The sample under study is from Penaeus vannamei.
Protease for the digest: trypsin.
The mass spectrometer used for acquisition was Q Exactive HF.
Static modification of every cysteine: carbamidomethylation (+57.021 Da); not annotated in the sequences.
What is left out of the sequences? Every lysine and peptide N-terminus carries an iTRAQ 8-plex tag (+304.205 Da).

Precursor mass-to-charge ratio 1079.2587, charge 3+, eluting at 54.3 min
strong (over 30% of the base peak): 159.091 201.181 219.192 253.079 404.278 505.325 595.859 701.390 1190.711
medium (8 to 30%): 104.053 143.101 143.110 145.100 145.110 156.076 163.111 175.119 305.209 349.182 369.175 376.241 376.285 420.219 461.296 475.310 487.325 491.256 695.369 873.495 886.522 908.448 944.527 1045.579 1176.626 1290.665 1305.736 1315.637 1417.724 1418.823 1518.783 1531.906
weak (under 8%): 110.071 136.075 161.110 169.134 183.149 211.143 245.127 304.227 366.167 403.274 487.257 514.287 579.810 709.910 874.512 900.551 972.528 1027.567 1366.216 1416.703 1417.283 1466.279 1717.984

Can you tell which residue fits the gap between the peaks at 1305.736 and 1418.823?
Subtraction gives 113.087, which matches the residue mass of leucine or isoleucine (L/I) (113.084).

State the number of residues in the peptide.
25 amino acid residues.

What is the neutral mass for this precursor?
Applying (m/z − 1.00728) × 3 yields 3234.754 Da.

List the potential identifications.
VTPVGDATMNVEWLIDGKPLAASSR (99%)

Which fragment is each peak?
404.278 (b1+), 701.390 (y7+), 595.859 (y9++), 505.325 (b2+), 1190.711 (y9+), 159.091 (imm. W), 305.209 (tag ion), 1305.736 (y10+), 175.119 (y1+), 1418.823 (y11+), 873.495 (b6+), 376.285 (a1+), 420.219 (y4+), 349.182 (y3+), 1045.579 (b8+), 491.256 (y5+), 944.527 (b7+), 369.175 (int(PVGD)), 1176.626 (b9+), 1290.665 (b10+), 1531.906 (y12+), 104.053 (imm. M), 1518.783 (b12+), 1717.984 (y13+), 1027.567 (b8-H2O+), 1366.216 (y23++), 211.143 (int(PL)), 245.127 (y2-NH3+), 709.910 (y11++), 183.149 (int(PL-CO))